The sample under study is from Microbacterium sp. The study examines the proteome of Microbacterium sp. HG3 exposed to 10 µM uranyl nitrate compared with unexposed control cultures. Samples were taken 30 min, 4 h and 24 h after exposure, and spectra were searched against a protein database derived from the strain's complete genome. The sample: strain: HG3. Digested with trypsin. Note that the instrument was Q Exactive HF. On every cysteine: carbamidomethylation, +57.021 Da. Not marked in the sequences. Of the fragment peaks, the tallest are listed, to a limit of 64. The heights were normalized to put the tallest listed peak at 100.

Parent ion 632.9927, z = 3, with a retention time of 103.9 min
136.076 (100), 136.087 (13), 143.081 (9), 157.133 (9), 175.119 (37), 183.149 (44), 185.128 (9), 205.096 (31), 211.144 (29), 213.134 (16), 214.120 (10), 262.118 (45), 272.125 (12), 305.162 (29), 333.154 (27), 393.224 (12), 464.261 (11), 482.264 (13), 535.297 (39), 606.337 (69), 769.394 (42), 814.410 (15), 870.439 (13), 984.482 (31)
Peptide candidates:
#1 FGGAPIAEAVNTYAAAFAR: very high
Elemental formula: C87H129N23O25; Calculated mass: 1895.9530 Da; Precursor error: +1.7 ppm; Share of listed intensity explained: 94%; Bonds covered: 12 of 18; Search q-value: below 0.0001; Precursor neutral mass: 1895.956 Da; Residues the ladder does not order: F1-G2, P5-A9, F17-A18
Ion assignments: immonium Y = 136.076 | int. AA = 143.081 | int. IA-CO = 157.133 | y1 = 175.119 | int. PI-CO = 183.149 | int. IA = 185.128 | b2 = 205.096 | int. PI = 211.144 | int. VN = 214.120 | b3 = 262.118 | int. AEA = 272.125 | a4 = 305.162 | b4 = 333.154 | y3 = 393.224 | y4 = 464.261 | y5 = 535.297 | y6 = 606.337 | y7 = 769.394 | b9 = 814.410 | y8 = 870.439 | y9 = 984.482